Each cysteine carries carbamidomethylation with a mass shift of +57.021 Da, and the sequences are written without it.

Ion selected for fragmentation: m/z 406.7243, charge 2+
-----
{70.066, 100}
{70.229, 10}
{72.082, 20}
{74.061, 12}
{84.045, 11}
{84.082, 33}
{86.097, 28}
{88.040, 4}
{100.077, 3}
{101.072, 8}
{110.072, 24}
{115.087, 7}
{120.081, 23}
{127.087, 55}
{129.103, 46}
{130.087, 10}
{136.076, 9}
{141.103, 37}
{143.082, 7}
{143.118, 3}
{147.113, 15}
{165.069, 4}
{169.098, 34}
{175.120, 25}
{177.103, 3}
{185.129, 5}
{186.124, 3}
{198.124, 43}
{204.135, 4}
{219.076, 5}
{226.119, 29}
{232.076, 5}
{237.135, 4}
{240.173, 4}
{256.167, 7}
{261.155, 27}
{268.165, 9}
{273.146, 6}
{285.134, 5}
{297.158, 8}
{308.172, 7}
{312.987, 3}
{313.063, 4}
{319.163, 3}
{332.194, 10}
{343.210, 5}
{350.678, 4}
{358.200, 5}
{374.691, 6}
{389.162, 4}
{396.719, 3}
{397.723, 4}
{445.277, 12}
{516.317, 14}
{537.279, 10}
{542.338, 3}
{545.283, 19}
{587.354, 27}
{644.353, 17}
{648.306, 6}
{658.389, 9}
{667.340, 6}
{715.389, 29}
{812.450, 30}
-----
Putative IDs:
1) PAVHFGGK, 0.98
Formula: C38H57N11O9 | Theoretical neutral mass: 811.4341 Da | Precursor mass error: -0.0 ppm | Explained intensity: 52% | Bond coverage: 6 of 7 | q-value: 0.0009 | Measured neutral mass: 811.434 Da | Order not fixed by the main ion series: H4-F5
Annotated peaks: {"y1": 147.11, "y2": 204.14, "y3": 261.16, "y5": 545.28, "y5++": 273.15, "y6": 644.35, "y7": 715.39, "y7++": 358.20, "b2": 169.10, "b3": 268.17, "y1-H2O": 129.10, "y1-NH3": 130.09, "y2-H2O": 186.12, "a2": 141.10, "a3": 240.17, "parent-H2O++": 397.72, "VH internal": 237.14, "HF internal": 285.13, "AVH internal": 308.17, "imm(P)": 70.07, "imm(V)": 72.08, "imm(K-NH3)": 84.08, "imm(H)": 110.07, "imm(F)": 120.08}

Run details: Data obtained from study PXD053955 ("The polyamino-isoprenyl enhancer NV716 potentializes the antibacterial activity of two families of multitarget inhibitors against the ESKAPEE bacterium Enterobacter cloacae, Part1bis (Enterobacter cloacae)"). Sample origin: Enterobacter cloacae. Digestion was done with trypsin. Mass spectrometer used: Q Exactive Plus. Fragment peaks have been charge-reduced to 1+ wherever their charge could be determined.